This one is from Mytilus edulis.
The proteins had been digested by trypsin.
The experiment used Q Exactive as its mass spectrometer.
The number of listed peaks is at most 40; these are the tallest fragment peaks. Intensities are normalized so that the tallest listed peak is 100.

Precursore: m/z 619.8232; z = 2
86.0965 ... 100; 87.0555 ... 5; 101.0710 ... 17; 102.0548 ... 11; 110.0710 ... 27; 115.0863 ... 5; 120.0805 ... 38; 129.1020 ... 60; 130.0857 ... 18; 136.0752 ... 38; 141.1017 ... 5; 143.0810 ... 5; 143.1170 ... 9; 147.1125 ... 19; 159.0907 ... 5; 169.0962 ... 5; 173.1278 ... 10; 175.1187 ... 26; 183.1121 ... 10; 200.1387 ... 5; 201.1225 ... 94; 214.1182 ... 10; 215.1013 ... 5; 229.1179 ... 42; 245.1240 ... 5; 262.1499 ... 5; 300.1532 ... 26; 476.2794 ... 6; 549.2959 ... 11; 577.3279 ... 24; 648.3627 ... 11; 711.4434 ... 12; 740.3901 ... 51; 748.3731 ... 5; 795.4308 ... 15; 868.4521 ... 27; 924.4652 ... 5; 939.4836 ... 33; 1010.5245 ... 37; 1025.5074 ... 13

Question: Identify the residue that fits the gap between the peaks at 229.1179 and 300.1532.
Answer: Peak-to-peak difference 71.0353; matches alanine (A), residue mass 71.0371.

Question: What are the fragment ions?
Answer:
- 175.1187: y1 +R
- 262.1499: y2 +S
- 476.2794: y4 +TI
- 577.3279: y5 +T
- 740.3901: y6 +Y
- 868.4521: y7 +Q
- 939.4836: y8 +A
- 1010.5245: y9 +A
- 229.1179: b2 +DI
- 300.1532: b3 +A
- 245.1240: y2-NH3
- 201.1225: a2
- 115.0863: internal AA-CO
- 143.0810: internal AA
- 86.0965: imm L/I
- 101.0710: imm Q
- 136.0752: imm Y

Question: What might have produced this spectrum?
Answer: {"DIAAQYTTISR": 0.99}

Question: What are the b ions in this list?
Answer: b2 and b3.

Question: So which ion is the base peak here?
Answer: You are looking at imm L/I at m/z 86.0965, which corresponds to the immonium ion of leucine or isoleucine.